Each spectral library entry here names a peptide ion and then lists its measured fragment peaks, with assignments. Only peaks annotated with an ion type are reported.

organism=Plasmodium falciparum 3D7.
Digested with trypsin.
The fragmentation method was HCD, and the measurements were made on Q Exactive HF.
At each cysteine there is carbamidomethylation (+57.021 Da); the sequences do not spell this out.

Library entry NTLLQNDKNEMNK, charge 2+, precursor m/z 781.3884
(129.103;6284) <y1-H2O>
(130.087;1271) <y1-NH3>
(147.113;2344) <y1>
(187.145;828) <TL-CO internal>
(188.103;3801) <a2>
(198.088;4626) <b2-H2O>
(199.072;589) <b2-NH3>
(215.140;901) <TL internal>
(216.099;10000) <b2>
(226.082;581) <NE-H2O internal>
(242.150;1031) <LQ internal>
(244.094;577) <NE internal>
(244.130;1393) <y2-NH3>
(261.156;2710) <y2>
(301.188;1581) <a3>
(311.172;3374) <b3-H2O>
(312.157;564) <b3-NH3>
(329.183;4055) <b3>
(392.198;926) <y3>
(442.270;692) <b4>
(521.240;1027) <y4>
(618.254;841) <y5-NH3>
(635.284;1455) <y5>
(763.372;1549) <y6>
(878.401;877) <y7>
(975.410;1055) <y8-NH3>
(992.452;2449) <y8>
(1102.488;1158) <y9-H2O>
(1103.496;2119) <y9-NH3>
(1120.504;926) <y9>
(1216.563;610) <y10-NH3>
(1233.584;1757) <y10>
Assignment confidence: near certain, 99%

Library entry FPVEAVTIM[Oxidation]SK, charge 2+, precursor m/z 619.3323
(86.097;7397) <immonium L/I>
(102.055;1387) <immonium E>
(120.081;10000) <immonium F>
(129.102;5317) <y1-H2O>
(130.086;1742) <y1-NH3>
(147.113;3774) <y1>
(216.135;675) <y2-H2O>
(217.134;4553) <a2>
(234.145;1722) <y2>
(245.128;3875) <b2>
(300.155;1122) <VEA internal>
(317.181;2025) <y3-CH4SO>
(326.170;2178) <PVE internal>
(362.172;629) <TIM[Oxidation] internal>
(381.180;3103) <y3>
(397.207;1748) <PVEA internal>
(401.202;700) <EAVT internal>
(430.266;953) <y4-CH4SO>
(473.237;790) <b4>
(494.269;1266) <y4>
(496.277;1487) <PVEAV internal>
(531.313;2069) <y5-CH4SO>
(595.312;2246) <y5>
(630.386;1188) <y6-CH4SO>
(694.381;764) <y6>
(701.419;1582) <y7-CH4SO>
(765.420;1323) <y7>
(830.463;2727) <y8-CH4SO>
(876.448;676) <y8-H2O>
(894.464;2426) <y8>
(929.533;1515) <y9-CH4SO>
(993.522;1320) <y9>
Assignment confidence: very likely, 90%

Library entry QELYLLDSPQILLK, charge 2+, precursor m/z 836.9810
(129.102;2476) <y1-H2O>
(130.086;1671) <y1-NH3>
(136.076;10000) <immonium Y>
(147.113;2300) <y1>
(198.125;651) <PQ-CO internal>
(226.118;5010) <PQ internal>
(230.113;2832) <a2>
(240.098;2773) <b2-H2O>
(241.081;1559) <b2-NH3>
(249.158;1796) <LY-CO internal>
(258.108;4646) <b2>
(260.196;1514) <y2>
(277.154;1697) <LY internal>
(313.151;649) <SPQ internal>
(339.205;2177) <PQI internal>
(353.181;1934) <b3-H2O>
(354.165;2296) <b3-NH3>
(371.190;3191) <b3>
(373.280;1223) <y3>
(426.232;976) <SPQI internal>
(428.177;1276) <DSPQ internal>
(452.286;1486) <PQIL internal>
(486.364;783) <y4>
(516.245;1158) <b4-H2O>
(517.229;1521) <b4-NH3>
(534.253;637) <b4>
(565.372;736) <PQILL internal>
(629.321;656) <b5-H2O>
(711.476;2064) <y6>
(798.510;2089) <y7>
(828.453;580) <p-NH3++>
(857.438;865) <b7-H2O>
(913.526;1848) <y8>
(1026.614;1553) <y9>
(1139.682;1035) <y10>
(1169.586;769) <b10-H2O>
(1302.744;697) <y11>
(1303.738;758) <y11 isotope>
Assignment confidence: near certain, 99%

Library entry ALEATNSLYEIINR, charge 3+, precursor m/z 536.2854
(136.075;10000) <immonium Y>
(157.133;6016) <a2>
(158.092;1450) <y1-NH3>
(175.119;4558) <y1>
(185.128;3122) <b2>
(272.135;2582) <y2-NH3>
(289.162;2071) <y2>
(314.169;1130) <b3>
(402.247;3492) <y3>
(406.194;931) <LYE internal>
(515.329;4558) <y4>
(644.373;4728) <y5>
(807.436;5026) <y6>
Assignment confidence: near certain, 99%